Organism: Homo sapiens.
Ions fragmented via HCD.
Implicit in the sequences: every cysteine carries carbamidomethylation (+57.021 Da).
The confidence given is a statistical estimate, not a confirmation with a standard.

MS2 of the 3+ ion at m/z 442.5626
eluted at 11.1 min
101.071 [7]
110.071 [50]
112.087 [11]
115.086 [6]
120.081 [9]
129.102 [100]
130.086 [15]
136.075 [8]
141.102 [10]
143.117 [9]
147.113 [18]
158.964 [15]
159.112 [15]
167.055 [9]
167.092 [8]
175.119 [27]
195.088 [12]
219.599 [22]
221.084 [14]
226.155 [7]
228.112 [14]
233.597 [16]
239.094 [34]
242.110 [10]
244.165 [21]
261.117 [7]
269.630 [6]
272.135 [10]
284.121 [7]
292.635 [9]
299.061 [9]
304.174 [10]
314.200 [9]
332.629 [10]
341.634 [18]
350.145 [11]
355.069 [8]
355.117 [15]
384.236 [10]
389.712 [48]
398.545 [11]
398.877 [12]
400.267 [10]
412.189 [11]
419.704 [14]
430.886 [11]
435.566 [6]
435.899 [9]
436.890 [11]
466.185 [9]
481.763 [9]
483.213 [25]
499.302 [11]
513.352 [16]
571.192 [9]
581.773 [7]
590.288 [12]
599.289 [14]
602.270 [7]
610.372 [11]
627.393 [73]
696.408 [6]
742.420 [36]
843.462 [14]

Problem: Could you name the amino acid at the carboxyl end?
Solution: K (lysine).

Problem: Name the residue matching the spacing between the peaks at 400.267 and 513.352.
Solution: The spacing of 113.085 matches leucine or isoleucine (L/I), whose residue mass is 113.084.

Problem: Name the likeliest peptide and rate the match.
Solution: KCGHTN(+0.98)NLRPK
P(correct): 99%

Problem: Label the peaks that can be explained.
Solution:
ion	m/z
imm(H)	110.07
imm(R-NH3)	112.09
y1-H2O	129.10
y1-NH3	130.09
y1	147.11
int. GH-CO	167.09
int. GH	195.09
y2-H2O	226.16
b4-NH3 2+	233.60
b4 2+	242.11
y2	244.17
b5-NH3 2+	284.12
b5 2+	292.64
y5 2+	314.20
b6-NH3 2+	341.63
b6 2+	350.15
int. CGH	355.12
int. NLR	384.24
y3	400.27
precursor-NH3 3+	436.89
b4-NH3	466.19
y8-H2O 2+	481.76
b4	483.21
y4	513.35
b10-NH3 2+	581.77
b10 2+	590.29
y10 2+	599.29
y5-NH3	610.37
y5	627.39
y6	742.42
y7	843.46

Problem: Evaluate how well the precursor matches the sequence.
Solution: Calculated m/z: 442.5629; error: -0.8 ppm.

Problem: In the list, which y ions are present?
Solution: y1, y2, y3, y4, y5, y6, y7 and y10.

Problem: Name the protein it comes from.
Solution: Ubiquitin-ribosomal protein eL40 fusion protein (UBA52, P62987), residues 114 to 124.